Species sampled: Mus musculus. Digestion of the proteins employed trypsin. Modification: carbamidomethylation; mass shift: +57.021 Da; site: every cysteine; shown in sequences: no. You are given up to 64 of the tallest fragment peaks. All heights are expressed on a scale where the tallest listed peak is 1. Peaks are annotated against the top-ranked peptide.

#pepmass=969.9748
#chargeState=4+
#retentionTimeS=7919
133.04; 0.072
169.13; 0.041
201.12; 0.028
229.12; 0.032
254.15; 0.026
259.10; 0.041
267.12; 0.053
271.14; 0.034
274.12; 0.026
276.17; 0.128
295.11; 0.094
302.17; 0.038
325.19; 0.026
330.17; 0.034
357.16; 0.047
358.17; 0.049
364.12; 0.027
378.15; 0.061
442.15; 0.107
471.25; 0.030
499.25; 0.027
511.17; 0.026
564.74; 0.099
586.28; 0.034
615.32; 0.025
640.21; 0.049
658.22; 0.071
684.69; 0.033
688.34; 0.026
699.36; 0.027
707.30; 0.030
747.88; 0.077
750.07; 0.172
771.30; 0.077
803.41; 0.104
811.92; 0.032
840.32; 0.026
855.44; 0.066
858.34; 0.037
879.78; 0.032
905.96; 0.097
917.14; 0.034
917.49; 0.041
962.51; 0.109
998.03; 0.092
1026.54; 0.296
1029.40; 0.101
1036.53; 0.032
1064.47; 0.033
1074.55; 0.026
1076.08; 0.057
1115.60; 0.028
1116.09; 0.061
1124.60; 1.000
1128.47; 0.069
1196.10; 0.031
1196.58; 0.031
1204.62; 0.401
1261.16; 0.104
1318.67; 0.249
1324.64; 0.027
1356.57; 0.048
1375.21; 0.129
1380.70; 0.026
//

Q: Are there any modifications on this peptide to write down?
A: Yes, the peptide carries oxidation on M1 and oxidation on M3.

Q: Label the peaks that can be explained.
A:
y2 +TR	276.17
y5 +PWE	688.34
y12^2	747.88
y13^2 +K	811.92
y14^2 +S	855.44
y15^2 +T	905.96
y16^2 +L	962.51
y17^2 +A	998.03
y18^2 +G	1026.54
y18^3	684.69
y19^2 +V	1076.08
y20^2 +P	1124.60
y20^3	750.07
y21^2 +C	1204.62
y21^3	803.41
y22^2 +I	1261.16
y23^2 +D	1318.67
y24^2 +I	1375.21
y24^3	917.14
b2 +M(+15.99)F	295.11
b3 +M(+15.99)	442.15
b5 +SE	658.22
b6 +L	771.30
b7 +S	858.34
b9 +GN	1029.40
b10 +V	1128.47
b12 +ID	1356.57
y20-18^2	1115.60
y20-17^2	1116.09
y21-17^2	1196.10
b3-64	378.15
b4-18	511.17
b5-18	640.21
b6-64	707.30
b7-18	840.32
b10-64	1064.47
a2	267.12
internal LS	201.12
internal ID	229.12
internal PVG	254.15
internal SGN	259.10
internal GNV	271.14
internal IC	274.12
internal PVGA	325.19
internal CPV	357.16
internal SGNV	358.17
internal M(+15.99)SE	364.12
imm. C(cam)	133.04

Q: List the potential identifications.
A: M(+15.99)FM(+15.99)SELSGNVIDICPVGALTSKPYAFTARPWETR
Assignment confidence: firm
Runners-up: nothing close

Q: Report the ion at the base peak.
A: Ion y20^2 is the peak at m/z 1124.60: the last 20 residues (PVGALTSKPYAFTARPWETR), charge 2+.

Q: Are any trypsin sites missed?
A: None were missed.

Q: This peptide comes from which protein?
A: NADH-ubiquinone oxidoreductase 75 kDa subunit, mitochondrial (Ndufs1, Q91VD9), residues 213 to 246.